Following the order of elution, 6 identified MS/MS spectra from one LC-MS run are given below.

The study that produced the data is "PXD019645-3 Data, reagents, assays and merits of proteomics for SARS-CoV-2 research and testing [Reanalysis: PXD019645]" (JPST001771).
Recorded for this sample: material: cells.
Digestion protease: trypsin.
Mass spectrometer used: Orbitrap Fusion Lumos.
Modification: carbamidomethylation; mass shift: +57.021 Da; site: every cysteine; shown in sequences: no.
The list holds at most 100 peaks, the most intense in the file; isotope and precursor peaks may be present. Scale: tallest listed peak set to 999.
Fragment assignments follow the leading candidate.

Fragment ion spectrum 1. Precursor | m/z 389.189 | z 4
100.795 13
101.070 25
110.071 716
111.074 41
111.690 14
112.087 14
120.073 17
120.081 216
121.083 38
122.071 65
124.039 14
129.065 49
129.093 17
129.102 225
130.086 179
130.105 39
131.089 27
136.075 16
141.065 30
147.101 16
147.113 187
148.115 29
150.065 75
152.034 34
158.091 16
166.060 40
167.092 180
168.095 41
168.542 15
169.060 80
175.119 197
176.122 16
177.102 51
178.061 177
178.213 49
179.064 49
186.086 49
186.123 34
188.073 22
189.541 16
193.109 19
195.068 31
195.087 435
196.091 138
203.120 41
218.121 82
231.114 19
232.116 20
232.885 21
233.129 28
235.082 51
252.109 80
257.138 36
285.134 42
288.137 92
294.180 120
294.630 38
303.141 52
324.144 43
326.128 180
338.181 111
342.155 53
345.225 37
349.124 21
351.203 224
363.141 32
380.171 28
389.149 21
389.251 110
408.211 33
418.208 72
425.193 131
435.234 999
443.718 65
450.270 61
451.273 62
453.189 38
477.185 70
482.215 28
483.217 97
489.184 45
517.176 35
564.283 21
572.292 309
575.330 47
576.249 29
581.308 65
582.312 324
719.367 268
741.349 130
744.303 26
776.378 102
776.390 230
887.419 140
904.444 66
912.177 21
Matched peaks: 175.119: y1+ +R, 338.181: y2+ +Y, 435.234: y3+ +P, 218.121: y3++, 572.292: y4+ +H, 719.367: y5+ +F, 776.390: y6+ +G, 904.444: y7+ +Q, 186.086: b2+ +GQ, 418.208: y3-NH3+, 887.419: y7-NH3+, 169.060: b2-NH3+, 483.217: b9-NH3++, 158.091: a2+, 252.109: internal-NH, 257.138: internal-FH-CO, 285.134: internal-FH, 342.155: internal-GFH, 101.070: imm(Q), 110.071: imm(H), 112.087: imm(R-NH3), 120.081: imm(F), 136.075: imm(Y), 111.074: imm(H) M+1, 121.083: imm(F) M+1, 176.122: y1+ M+1
Leading candidate: GQNHNVQGFHPYR
Confidence in the match: high
Precursor neutral mass: 1552.727 Da
Probable co-eluting peptide: GHMVGFK, 2+, precursor 388.20. Ions: 147.113: y1+, 195.087: b2+, 294.180: y2+, 326.128: b3+, 351.203: y3+, 425.193: b4+, 450.270: y4+, 482.215: b5+, 581.308: y5+

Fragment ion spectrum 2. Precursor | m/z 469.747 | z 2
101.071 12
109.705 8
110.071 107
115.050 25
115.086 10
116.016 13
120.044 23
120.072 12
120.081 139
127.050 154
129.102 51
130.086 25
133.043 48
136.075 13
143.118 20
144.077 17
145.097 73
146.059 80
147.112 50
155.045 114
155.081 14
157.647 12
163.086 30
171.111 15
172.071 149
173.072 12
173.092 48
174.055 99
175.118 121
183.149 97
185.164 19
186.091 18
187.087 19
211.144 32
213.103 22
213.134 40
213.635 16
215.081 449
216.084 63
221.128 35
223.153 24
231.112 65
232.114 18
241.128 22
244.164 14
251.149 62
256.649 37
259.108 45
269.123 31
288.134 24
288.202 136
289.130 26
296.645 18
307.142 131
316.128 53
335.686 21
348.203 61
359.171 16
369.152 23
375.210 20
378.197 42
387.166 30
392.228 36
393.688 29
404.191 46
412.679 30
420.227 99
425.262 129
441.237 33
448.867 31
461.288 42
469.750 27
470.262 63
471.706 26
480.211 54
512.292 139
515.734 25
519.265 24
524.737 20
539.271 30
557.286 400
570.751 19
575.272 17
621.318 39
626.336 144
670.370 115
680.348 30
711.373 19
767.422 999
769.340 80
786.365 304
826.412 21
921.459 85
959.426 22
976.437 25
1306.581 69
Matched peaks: 147.112: y1+ +K, 307.142: y2+ +C, 420.227: y3+ +L, 557.286: y4+ +H, 670.370: y5+ +L, 335.686: y5++, 767.422: y6+ +P, 441.237: y7++ +N, 172.071: b2+ +GN, 269.123: b3+ +P, 519.265: b5+ +LH, 129.102: y1-H2O+, 130.086: y1-NH3+, 289.130: y2-H2O+, 539.271: y4-H2O+, 155.045: b2-NH3+, 144.077: a2+, 241.128: a3+, 348.203: internal-PLH, 461.288: internal-PLHL, 621.318: internal-PLHLC, 110.071: imm(H), 133.043: imm(C(cam)), 173.072: b2+ M+1
Leading candidate: GNPLHLCK
Confidence in the match: high
Precursor neutral mass: 937.479 Da

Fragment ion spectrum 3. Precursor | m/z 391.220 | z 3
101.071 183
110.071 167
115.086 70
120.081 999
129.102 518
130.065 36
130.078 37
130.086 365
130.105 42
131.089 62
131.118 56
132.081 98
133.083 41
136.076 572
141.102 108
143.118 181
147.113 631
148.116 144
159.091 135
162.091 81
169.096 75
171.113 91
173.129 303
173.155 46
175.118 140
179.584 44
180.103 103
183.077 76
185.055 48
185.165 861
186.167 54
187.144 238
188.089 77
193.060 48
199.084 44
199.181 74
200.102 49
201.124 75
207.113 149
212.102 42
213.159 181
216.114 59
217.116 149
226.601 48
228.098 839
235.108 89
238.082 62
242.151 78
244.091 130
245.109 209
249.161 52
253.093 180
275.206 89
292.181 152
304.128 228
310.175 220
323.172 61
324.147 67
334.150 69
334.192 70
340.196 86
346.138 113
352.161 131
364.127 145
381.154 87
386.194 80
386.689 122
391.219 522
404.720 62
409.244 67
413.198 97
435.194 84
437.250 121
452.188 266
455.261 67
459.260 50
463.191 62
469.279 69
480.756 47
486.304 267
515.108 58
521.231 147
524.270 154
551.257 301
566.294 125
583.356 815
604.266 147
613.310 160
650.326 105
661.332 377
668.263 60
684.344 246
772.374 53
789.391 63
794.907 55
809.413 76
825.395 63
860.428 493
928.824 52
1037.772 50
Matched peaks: 147.113: y1+ +K, 310.175: y2+ +Y, 409.244: y3+ +V, 524.270: y4+ +D, 661.332: y5+ +H, 789.391: y6+ +Q, 860.428: y7+ +A, 213.159: b2+ +VL, 129.102: y1-H2O+, 130.086: y1-NH3+, 386.194: y6-H2O++, 386.689: y6-NH3++, 185.165: a2+, 391.219: precursor+++, 352.161: internal-HDV, 381.154: internal-QHD, 452.188: internal-AQHD, 101.071: imm(Q), 110.071: imm(H), 136.076: imm(Y), 131.089: y1-NH3+ M+1, 148.116: y1+ M+1, 186.167: a2+ M+1
Leading candidate: VLVAQHDVYK
Confidence in the match: high
Precursor neutral mass: 1170.638 Da

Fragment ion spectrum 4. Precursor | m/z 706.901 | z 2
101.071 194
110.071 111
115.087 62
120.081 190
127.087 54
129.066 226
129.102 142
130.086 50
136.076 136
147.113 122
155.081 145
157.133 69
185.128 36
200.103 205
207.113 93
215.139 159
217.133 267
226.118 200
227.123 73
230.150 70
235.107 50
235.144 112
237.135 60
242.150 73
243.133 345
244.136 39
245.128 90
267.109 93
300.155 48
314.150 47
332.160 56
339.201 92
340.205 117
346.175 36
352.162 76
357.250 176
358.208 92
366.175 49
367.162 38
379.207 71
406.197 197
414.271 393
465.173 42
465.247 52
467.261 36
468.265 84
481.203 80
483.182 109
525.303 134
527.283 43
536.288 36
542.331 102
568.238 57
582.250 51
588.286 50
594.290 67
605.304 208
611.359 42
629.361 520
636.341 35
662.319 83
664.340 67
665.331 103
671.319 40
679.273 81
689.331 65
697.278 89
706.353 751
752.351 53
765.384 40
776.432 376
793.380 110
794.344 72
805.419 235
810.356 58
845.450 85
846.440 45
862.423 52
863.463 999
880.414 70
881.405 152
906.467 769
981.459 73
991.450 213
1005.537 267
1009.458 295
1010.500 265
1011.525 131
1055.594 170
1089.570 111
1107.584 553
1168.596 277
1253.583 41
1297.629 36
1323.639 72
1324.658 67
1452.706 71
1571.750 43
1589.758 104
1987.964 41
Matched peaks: 147.113: y1+ +K, 611.359: y5+, 845.450: y7+ +AY, 1055.594: y9+ +PI, 230.150: b2+ +TK, 358.208: b3+ +Q, 129.102: y1-H2O+, 130.086: y1-NH3+, 101.071: imm(Q), 120.081: imm(F), 136.076: imm(Y)
Leading candidate: TKQPIAYFFLGK
Confidence in the match: fairly high
Precursor neutral mass: 1411.787 Da

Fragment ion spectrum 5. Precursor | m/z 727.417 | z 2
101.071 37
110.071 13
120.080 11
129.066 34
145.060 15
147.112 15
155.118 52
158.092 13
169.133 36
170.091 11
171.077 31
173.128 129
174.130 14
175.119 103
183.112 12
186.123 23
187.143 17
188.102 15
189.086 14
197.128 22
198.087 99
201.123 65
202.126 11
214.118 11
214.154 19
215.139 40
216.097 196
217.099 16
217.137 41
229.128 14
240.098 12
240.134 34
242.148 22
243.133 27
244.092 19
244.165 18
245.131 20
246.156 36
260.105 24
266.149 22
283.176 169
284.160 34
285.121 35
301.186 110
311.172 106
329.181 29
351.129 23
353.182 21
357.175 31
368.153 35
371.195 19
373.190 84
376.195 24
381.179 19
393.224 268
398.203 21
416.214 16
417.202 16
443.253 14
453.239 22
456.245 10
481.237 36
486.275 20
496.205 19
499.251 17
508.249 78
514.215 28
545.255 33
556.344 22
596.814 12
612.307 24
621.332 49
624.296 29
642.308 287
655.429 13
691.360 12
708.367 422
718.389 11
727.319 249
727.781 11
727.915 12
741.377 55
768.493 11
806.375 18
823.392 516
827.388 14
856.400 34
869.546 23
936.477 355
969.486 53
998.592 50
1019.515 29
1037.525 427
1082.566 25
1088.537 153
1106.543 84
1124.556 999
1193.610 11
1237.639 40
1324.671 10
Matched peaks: 147.112: y1+ +K, 244.165: y2+ +P, 443.253: y4+ +QA, 556.344: y5+ +L, 768.493: y7+ +LV, 869.546: y8+ +T, 998.592: y9+ +E, 243.133: b2+ +IE, 357.175: b3+ +N, 456.245: b4+ +V, 215.139: a2+, 329.181: a3+, 101.071: imm(Q)
Leading candidate: IENVETLVLQAPK
Confidence in the match: fairly high
Precursor neutral mass: 1452.819 Da

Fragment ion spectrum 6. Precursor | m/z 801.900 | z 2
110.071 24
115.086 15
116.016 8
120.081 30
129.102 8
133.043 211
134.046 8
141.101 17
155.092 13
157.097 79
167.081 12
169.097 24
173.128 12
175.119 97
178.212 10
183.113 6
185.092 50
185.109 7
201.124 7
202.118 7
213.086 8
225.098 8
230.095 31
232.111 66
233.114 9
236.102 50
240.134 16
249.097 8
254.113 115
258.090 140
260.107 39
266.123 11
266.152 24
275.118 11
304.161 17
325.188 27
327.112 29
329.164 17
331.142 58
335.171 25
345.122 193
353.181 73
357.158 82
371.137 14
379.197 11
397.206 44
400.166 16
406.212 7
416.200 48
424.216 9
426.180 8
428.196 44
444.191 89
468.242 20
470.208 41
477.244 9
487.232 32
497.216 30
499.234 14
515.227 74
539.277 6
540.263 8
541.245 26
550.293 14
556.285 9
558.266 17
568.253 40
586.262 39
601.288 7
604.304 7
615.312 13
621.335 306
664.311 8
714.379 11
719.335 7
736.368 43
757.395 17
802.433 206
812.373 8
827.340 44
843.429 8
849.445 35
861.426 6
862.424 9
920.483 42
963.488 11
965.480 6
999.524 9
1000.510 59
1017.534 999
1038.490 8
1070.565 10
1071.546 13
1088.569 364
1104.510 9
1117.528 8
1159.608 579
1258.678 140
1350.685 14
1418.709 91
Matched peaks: 175.119: y1+ +R, 304.161: y2+ +E, 550.293: y4+ +FV, 621.335: y5+ +A, 736.368: y6+ +D, 849.445: y7+ +L, 920.483: y8+ +A, 1017.534: y9+ +P, 1088.569: y10+ +A, 1159.608: y11+ +A, 1258.678: y12+ +V, 1418.709: y13+ +C, 185.092: b2+ +SP, 345.122: b3+ +C, 444.191: b4+ +V, 515.227: b5+ +A, 586.262: b6+ +A, 604.304: y5-NH3+, 719.335: y6-NH3+, 999.524: y9-H2O+, 1000.510: y9-NH3+, 1070.565: y10-H2O+, 1071.546: y10-NH3+, 167.081: b2-H2O+, 327.112: b3-H2O+, 426.180: b4-H2O+, 497.216: b5-H2O+, 568.253: b6-H2O+, 157.097: a2+, 487.232: a5+, 558.266: a6+, 141.101: internal-AP-CO, 169.097: internal-AP, 230.095: internal-PC-CO, 232.111: internal-CV-CO, 240.134: internal-AAP, 258.090: internal-PC, 260.107: internal-CV, 331.142: internal-CVA, 357.158: internal-PCV, 397.206: internal-PALD, 428.196: internal-PCVA, 468.242: internal-PALDA, 499.234: internal-PCVAA, 615.312: internal-PALDAF, 120.081: imm(F), 133.043: imm(C(cam)), 134.046: imm(C(cam)) M+1, 233.114: internal-CV-CO M+1
Leading candidate: SPCVAAPALDAFVER
Confidence in the match: high
Precursor neutral mass: 1601.785 Da